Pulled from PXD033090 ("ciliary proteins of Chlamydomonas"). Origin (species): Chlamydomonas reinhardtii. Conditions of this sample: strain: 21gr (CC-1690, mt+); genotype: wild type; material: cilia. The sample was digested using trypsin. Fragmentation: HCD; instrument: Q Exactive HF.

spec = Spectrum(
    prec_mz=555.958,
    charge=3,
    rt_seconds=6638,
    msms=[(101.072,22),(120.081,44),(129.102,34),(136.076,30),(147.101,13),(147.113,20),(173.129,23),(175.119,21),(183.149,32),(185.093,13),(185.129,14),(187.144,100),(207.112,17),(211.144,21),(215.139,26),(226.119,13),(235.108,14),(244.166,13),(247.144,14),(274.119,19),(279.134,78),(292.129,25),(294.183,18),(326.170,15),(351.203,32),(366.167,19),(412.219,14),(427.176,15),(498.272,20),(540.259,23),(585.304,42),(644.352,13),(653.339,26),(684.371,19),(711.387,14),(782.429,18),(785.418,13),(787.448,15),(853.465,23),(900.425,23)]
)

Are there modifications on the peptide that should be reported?
No, nothing to report.

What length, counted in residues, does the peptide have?
Length: 14 residues.

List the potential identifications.
KYTYPIDTVSFGFK - secure

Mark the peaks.
120.081 is immonium F, 585.304 is y5, 129.102 is y1-H2O, 351.203 is y3, 136.076 is immonium Y, 292.129 is internal SFG, 147.113 is y1, 498.272 is y4, 274.119 is internal SFG-H2O, 684.371 is y6, 294.183 is y2, 326.170 is internal PID, 785.418 is y7

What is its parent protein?
Uncharacterized protein (CHLRE_09g392282v5, A0A2K3DE97), residues 4023 to 4036.